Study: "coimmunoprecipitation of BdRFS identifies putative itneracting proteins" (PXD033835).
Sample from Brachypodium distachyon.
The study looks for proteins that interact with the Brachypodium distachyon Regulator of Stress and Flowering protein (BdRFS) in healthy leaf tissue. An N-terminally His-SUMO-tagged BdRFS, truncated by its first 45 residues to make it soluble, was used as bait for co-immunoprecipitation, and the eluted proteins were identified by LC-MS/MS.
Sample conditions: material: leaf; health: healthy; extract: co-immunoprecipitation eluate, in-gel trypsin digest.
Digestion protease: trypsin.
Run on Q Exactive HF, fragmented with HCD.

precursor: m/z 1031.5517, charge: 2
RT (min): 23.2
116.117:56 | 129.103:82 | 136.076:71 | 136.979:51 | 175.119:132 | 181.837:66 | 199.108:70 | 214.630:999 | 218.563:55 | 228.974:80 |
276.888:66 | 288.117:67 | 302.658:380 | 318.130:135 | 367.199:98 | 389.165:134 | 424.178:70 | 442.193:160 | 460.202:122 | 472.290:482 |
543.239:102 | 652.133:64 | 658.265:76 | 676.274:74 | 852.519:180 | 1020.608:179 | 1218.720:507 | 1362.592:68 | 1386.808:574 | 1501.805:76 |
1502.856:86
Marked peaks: 175.119: y1; 472.290: y4; 852.519: y8; 1020.608: y10; 1218.720: y12; 1386.808: y14; 318.130: b3; 389.165: b4; 460.202: b5; 676.274: b7; 442.193: b5-H2O; 543.239: b6-H2O; 658.265: b7-H2O; 199.108: internal PT; 288.117: internal TDA; 367.199: internal PAPT
Best candidate: TTDAATDPAPTPAPIAVPSLR
Certainty: 0.90
Mods: none
Chemical formula: C90H148N24O31
Calculated mass: 2061.0742 Da
Explained intensity: 58%
Backbone bonds with an ion: 9 of 20
Source protein: ATP-dependent 6-phosphofructokinase (LOC100839985, I1H114)